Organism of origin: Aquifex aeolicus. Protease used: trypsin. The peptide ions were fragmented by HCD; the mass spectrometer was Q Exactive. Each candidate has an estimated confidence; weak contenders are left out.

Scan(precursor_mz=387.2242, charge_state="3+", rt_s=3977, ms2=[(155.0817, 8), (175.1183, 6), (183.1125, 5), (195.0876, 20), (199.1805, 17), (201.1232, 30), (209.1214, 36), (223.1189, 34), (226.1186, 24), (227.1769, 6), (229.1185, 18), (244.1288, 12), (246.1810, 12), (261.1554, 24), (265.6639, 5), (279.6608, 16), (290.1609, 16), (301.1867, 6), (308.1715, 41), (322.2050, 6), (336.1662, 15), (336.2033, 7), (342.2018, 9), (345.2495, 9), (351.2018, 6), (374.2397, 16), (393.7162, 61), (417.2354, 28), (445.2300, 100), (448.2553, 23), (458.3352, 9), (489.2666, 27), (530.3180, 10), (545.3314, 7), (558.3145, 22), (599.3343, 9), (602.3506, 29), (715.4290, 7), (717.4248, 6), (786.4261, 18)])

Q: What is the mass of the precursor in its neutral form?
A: The expression (m/z − 1.00728) × 3 evaluates to 1158.651 Da.

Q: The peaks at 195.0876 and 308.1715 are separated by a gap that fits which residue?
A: Observed 113.0839, residue mass 113.0841, matched to leucine or isoleucine (L/I).

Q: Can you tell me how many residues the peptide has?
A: 10 residues long.

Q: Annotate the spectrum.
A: 445.23 b4; 393.72 b7²⁺; 308.17 b3; 223.12 b4²⁺; 201.12 int(ID-CO); 602.35 y5; 417.24 a4; 489.27 y4; 261.16 y2; 558.31 b5; 195.09 b2; 229.12 int(ID); 786.43 b7; 199.18 int(II-CO); 279.66 b5²⁺; 374.24 y3; 290.16 b3-H2O; 244.13 y2-NH3; 530.32 a5; 342.20 int(IID); 336.20 b6²⁺; 715.43 y6; 227.18 int(II)

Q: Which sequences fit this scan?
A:
1. HGIHIIDLNK (0.99)